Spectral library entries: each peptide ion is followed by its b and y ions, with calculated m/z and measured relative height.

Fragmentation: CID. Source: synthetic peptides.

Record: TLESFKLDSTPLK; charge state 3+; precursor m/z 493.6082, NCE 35
147.113	1	y1
179.128	1	y3++
215.139	100	b2
260.197	1	y2
273.168	1	y5++
330.682	1	y6++
344.182	14	b3
353.692	2	b6++
357.250	6	y3
387.224	6	y7++
410.234	6	b7++
431.214	5	b4
451.271	8	y8++
458.297	5	y4
467.748	5	b8++
511.264	1	b9++
524.805	22	y9++
545.329	15	y5
561.787	2	b10++
568.322	90	y10++
578.282	3	b5
610.314	1	b11++
660.356	11	y6
666.856	1	b12++
689.385	43	y12++
706.377	3	b6
773.440	8	y7
819.461	1	b7
901.535	1	y8
934.488	1	b8
1021.520	1	b9
1048.604	1	y9
1122.568	1	b10
1219.620	1	b11

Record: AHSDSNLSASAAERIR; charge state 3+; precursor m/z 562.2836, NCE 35
175.119	1	y1
209.103	10	b2
222.656	1	y3++
288.203	1	y2
296.135	1	b3
358.214	1	y6++
363.164	1	b7++
401.730	1	y7++
411.162	1	b4
442.199	1	b9++
444.304	1	y3
480.765	1	y9++
498.194	1	b5
521.233	1	b11++
537.307	1	y10++
556.752	62	b12++
573.347	1	y4
594.328	1	y11++
612.237	1	b6
621.273	1	b13++
637.844	8	y12++
644.384	2	y5
695.358	12	y13++
699.324	1	b14++
725.321	1	b7
738.874	100	y14++
755.866	1	b15++
802.453	1	y7
807.403	1	y15++
812.353	1	b8
873.490	1	y8
883.390	1	b9
960.522	1	y9
1073.606	1	y10
1241.539	1	b13

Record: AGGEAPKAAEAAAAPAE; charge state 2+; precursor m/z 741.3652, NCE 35
219.098	1	y2
315.130	1	b4
316.150	61	y3
377.198	1	b9++
386.167	2	b5
387.187	15	y4
441.719	1	b10++
458.225	4	y5
477.238	1	b11++
483.220	1	b6
500.259	1	y11++
512.757	5	b12++
529.262	2	y6
548.275	17	b13++
548.785	17	y12++
583.794	22	b14++
584.304	22	y13++
600.299	2	y7
611.315	1	b7
632.320	5	b15++
667.839	11	b16++
677.336	1	y15++
682.352	1	b8
729.341	1	y8
753.389	2	b9
800.378	1	y9
871.416	1	y10
882.432	3	b10
953.469	5	b11
999.511	1	y11
1024.506	12	b12
1095.543	26	b13
1096.563	15	y12
1166.580	100	b14
1167.600	73	y13
1296.643	1	y14
1334.670	1	b16
1353.664	1	y15

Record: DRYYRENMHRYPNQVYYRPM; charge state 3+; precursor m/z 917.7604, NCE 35
272.135	1	b2
365.173	1	y5++
377.685	1	b5++
403.212	1	y3
414.707	1	y6++
435.199	1	b3
442.206	1	b6++
478.737	1	y7++
499.228	1	b7++
564.748	1	b8++
566.276	2	y4
584.284	1	y9++
598.262	1	b4
633.278	1	b9++
665.816	1	y10++
711.328	3	b10++
729.339	5	y5
743.867	7	y11++
754.363	12	b5
812.396	10	y12++
828.407	9	y6
841.386	3	b12++
898.408	100	b13++
934.938	50	y14++
956.466	4	y7
962.437	2	b14++
997.449	2	b7
999.459	36	y15++
1011.971	3	b15++
1070.509	1	y8
1077.510	4	y16++
1093.503	4	b16++
1128.489	1	b8
1159.041	7	y17++
1167.562	24	y9
1175.035	5	b17++
1240.573	12	y18++
1253.085	1	b18++
1265.548	1	b9
1301.611	1	b19++
1318.624	1	y19++
1330.625	24	y10
1486.726	1	y11
1584.712	1	b11
1623.785	1	y12
1754.825	1	y13
1868.868	1	y14
1997.911	1	y15

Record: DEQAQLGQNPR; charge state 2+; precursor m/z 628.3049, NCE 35
175.119	1	y1
245.077	4	b2
272.172	37	y2
286.151	1	y5++
373.135	13	b3
386.215	40	y3
442.241	1	y8++
444.173	22	b4
514.273	14	y4
570.791	1	y10++
571.295	100	y5
572.231	48	b5
684.379	50	y6
685.315	79	b6
742.337	10	b7
812.437	28	y7
870.395	25	b8
883.474	20	y8
984.438	36	b9
1011.533	2	y9
1081.491	1	b10

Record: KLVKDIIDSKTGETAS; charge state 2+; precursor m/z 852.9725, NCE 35
242.186	1	b2
278.135	2	y3
341.255	8	b3
407.177	3	y4
448.204	1	y9++
463.289	1	b8++
464.199	2	y5
469.350	10	b4
561.288	1	y11++
565.246	6	y6
584.377	6	b5
621.377	4	b11++
649.888	3	b12++
682.849	10	y13++
693.341	7	y7
697.461	13	b6
714.409	26	b13++
732.383	15	y14++
764.933	15	b14++
780.373	55	y8
788.925	30	y15++
800.451	100	b15++
810.545	32	b7
895.400	20	y9
925.572	57	b8
1008.484	20	y10
1012.604	12	b9
1121.568	15	y11
1140.699	14	b10
1236.595	18	y12
1241.746	7	b11
1298.768	2	b12
1364.690	9	y13
1427.810	3	b13
1463.759	2	y14
1576.843	2	y15

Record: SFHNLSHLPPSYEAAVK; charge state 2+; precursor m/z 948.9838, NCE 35
317.218	1	y3
372.167	1	b3
388.255	3	y4
481.253	1	y9++
486.210	4	b4
517.264	2	b9++
517.298	2	y5
599.294	9	b5
606.325	1	y11++
680.361	1	y6
686.326	7	b6
690.838	1	b12++
706.383	2	y13++
763.404	5	y14++
767.393	4	y7
790.878	15	b14++
823.385	16	b7
831.934	18	y15++
864.446	5	y8
875.931	32	b16++
905.468	2	y16++
936.469	89	b8
961.499	100	y9
1033.521	2	b9
1074.583	14	y10
1130.574	1	b10
1211.642	15	y11
1217.606	1	b11
1298.674	15	y12
1380.670	1	b12
1411.758	3	y13
1509.712	4	b13
1525.801	3	y14
1580.749	2	b14
1651.786	3	b15
1750.855	1	b16

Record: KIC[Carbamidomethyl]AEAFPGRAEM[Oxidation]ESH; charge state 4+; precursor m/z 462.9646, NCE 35
156.077	4	y1
237.131	1	b4++
242.186	1	b2
243.109	1	y2
260.097	1	y4++
301.652	2	b5++
337.171	5	b6++
343.819	100	y9+++
360.137	2	y6++
372.151	1	y3
392.842	14	y10+++
402.217	2	b3
410.705	39	b7++
416.521	2	y11+++
438.187	2	y7++
444.224	7	b12+++
466.698	1	y8++
473.254	2	b4
483.214	2	y13+++
487.742	2	b9++
493.236	1	b13+++
519.187	1	y4
536.250	1	b14+++
536.557	1	y14+++
565.261	2	b15+++
565.792	1	b10++
588.759	13	y10++
601.311	1	b11++
602.297	6	b5
624.277	9	y11++
648.229	1	y5
665.832	1	b12++
673.334	55	b6
688.799	1	y12++
724.317	1	y13++
739.350	1	b13++
804.333	1	y14++
820.402	19	b7
847.387	1	b15++
875.368	1	y7
932.389	1	y8
1201.615	1	b11

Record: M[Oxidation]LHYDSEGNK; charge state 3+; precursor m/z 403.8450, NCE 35
131.081	1	y2++
147.113	2	y1
224.114	1	y4++
261.127	4	b2
261.156	4	y2
267.630	9	y5++
281.128	2	b4++
318.177	52	y3
325.143	5	y6++
338.642	22	b5++
382.158	4	b6++
398.186	100	b3
406.675	1	y7++
447.220	30	y4
475.190	18	b8++
475.204	18	y8++
531.746	20	y9++
532.211	20	b9++
534.252	31	y5
561.249	2	b4
649.279	4	y6
676.276	6	b5
763.308	4	b6
812.342	1	y7
892.351	1	b7
949.372	1	b8
949.401	1	y8

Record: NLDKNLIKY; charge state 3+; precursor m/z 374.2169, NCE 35
182.081	6	y1
212.134	1	y3++
228.134	18	b2
236.132	1	b4++
268.676	4	y4++
293.153	1	b5++
310.176	11	y2
325.697	1	y5++
343.161	5	b3
349.695	6	b6++
389.745	4	y6++
406.237	1	b7++
423.260	28	y3
447.258	100	y7++
470.285	1	b8++
471.256	2	b4
503.800	20	y8++
536.344	3	y4
585.299	4	b5
650.387	1	y5
698.383	1	b6
778.482	1	y6
811.467	1	b7

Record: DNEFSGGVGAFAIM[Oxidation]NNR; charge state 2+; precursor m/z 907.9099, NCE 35
289.162	1	y2
359.120	3	b3
403.205	7	y3
505.248	1	y9++
506.188	4	b4
550.240	30	y4
554.782	1	y10++
583.293	1	y11++
593.220	4	b5
611.803	1	y12++
650.242	1	b6
655.320	2	y13++
663.324	24	y5
707.263	3	b7
728.854	14	y14++
734.361	38	y6
793.375	6	y15++
806.332	18	b8
850.396	3	y16++
863.353	5	b9
881.430	42	y7
934.390	9	b10
952.467	14	y8
1009.488	100	y9
1081.458	13	b11
1108.557	10	y10
1152.496	9	b12
1165.578	11	y11
1222.600	24	y12
1265.580	18	b13
1309.632	24	y13
1412.615	7	b14
1456.700	3	y14
1526.658	3	b15
1585.743	1	y15
1640.701	3	b16

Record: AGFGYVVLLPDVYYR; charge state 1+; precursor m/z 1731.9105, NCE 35
496.219	1	b5
501.246	2	y3
595.287	3	b6
600.314	100	y4
694.356	4	b7
715.341	2	y5
807.440	9	b8
812.394	22	y6
920.524	6	b9
925.478	10	y7
1017.577	1	b10
1038.562	10	y8
1132.604	1	b11
1137.630	8	y9
1231.672	2	b12
1236.699	6	y10
1394.735	1	b13
1399.762	8	y11
1456.783	12	y12
1557.799	2	b14
1603.852	25	y13
1660.873	4	y14

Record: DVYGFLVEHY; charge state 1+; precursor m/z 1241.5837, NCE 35
378.166	1	b3
435.187	3	b4
448.183	13	y3
547.251	20	y4
582.256	13	b5
660.335	15	y5
695.340	27	b6
794.408	23	b7
807.404	8	y6
864.425	22	y7
923.451	24	b8
1027.488	27	y8
1060.510	100	b9
1126.557	29	y9